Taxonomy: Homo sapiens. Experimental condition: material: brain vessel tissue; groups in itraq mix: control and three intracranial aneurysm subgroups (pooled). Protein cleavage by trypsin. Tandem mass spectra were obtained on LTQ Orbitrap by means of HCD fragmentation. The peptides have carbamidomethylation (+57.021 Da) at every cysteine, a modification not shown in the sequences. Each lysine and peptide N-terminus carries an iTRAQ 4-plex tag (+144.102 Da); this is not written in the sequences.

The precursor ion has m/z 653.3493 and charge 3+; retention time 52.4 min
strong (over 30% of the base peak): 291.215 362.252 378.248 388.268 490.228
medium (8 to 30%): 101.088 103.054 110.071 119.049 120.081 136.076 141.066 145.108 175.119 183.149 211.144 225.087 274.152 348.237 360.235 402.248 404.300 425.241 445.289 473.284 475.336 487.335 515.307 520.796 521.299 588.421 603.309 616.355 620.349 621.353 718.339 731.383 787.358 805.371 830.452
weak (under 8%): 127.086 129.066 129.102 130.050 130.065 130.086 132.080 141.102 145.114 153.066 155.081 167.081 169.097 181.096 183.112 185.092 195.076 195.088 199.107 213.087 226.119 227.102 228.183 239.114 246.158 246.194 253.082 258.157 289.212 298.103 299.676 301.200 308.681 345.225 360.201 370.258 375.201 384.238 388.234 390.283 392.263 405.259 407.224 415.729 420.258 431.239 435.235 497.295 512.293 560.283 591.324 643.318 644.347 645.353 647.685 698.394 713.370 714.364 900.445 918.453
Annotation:
* 291.215 = y1+ +K
* 378.248 = y2+ +S
* 515.307 = y3+ +H
* 258.157 = y3++
* 616.355 = y4+ +T
* 308.681 = y4++
* 731.383 = y5+ +D
* 830.452 = y6+ +V
* 415.729 = y6++
* 520.796 = y8++ +PL
* 274.152 = b1+ +E
* 375.201 = b2+ +T
* 490.228 = b3+ +N[Deamidated]
* 603.309 = b4+ +L
* 718.339 = b5+ +D
* 805.371 = b6+ +S
* 918.453 = b7+ +L
* 360.235 = y2-H2O+
* 497.295 = y3-H2O+
* 299.676 = y4-H2O++
* 713.370 = y5-H2O+
* 787.358 = b6-H2O+
* 900.445 = b7-H2O+
* 246.158 = a1+
* 183.149 = int LP-CO
* 211.144 = int LP
* 239.114 = int TH
* 425.241 = int PLVD
* 110.071 = imm H
* 145.108 = tag ion
* 521.299 = y8++ iso1
Top hit: ETN[Deamidated]LDSLPLVDTHSK
Estimated probability: 99%
Modified residues: deamidation on N3; Chemical formula: C79[13C]6H140N20[15N]2O30; Explained intensity: 48%; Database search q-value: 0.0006; Source protein: Vimentin (VIM, P08670); Residues: 425-439; Species: Homo sapiens; Measured neutral mass: 1957.026 Da